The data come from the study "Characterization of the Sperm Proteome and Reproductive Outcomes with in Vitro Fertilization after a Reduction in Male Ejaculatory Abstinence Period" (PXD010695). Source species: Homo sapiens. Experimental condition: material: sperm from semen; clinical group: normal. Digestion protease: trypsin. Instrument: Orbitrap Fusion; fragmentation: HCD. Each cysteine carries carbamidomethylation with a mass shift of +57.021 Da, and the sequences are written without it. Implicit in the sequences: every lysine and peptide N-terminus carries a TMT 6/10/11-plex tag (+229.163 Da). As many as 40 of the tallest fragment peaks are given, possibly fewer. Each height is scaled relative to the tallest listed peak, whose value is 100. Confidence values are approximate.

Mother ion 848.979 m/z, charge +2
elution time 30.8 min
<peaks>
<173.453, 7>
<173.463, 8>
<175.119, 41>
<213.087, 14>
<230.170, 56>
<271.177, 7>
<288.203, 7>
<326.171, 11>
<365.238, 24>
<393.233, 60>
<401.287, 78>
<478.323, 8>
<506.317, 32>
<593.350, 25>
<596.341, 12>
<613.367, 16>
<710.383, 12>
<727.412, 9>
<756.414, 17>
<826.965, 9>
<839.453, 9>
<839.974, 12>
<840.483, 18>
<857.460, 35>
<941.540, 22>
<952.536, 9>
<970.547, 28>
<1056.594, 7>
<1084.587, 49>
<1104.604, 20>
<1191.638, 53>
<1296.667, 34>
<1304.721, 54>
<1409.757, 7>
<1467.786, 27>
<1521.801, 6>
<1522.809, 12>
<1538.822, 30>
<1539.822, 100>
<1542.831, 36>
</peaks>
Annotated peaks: [(175.119, "y1"), (288.203, "y2"), (401.287, "y3"), (613.367, "y5"), (727.412, "y6"), (941.540, "y8"), (1104.604, "y9"), (1191.638, "y10"), (1304.721, "y11"), (393.233, "b1"), (506.317, "b2"), (593.350, "b3"), (756.414, "b4"), (857.460, "b5"), (970.547, "b6"), (1084.587, "b7"), (1296.667, "b9"), (1409.757, "b10"), (271.177, "y2-NH3"), (596.341, "y5-NH3"), (710.383, "y6-NH3"), (839.453, "b5-H2O"), (952.536, "b6-H2O"), (365.238, "a1"), (478.323, "a2"), (1056.594, "a7"), (839.974, "precursor-H2O++"), (213.087, "PD internal"), (326.171, "PDL internal"), (230.170, "intact tag"), (840.483, "precursor-H2O++ isotope")]
Suggested sequence: YLSYTLNPDLIR, 99%
Mods: only the fixed ones; Elemental formula: C76[13C]4H126N17[15N]O22; Monoisotopic mass: 1695.9399 Da; Bonds covered: 10 of 11; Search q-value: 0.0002; Protein's organism: Homo sapiens; Residues the ladder does not order: P8-D9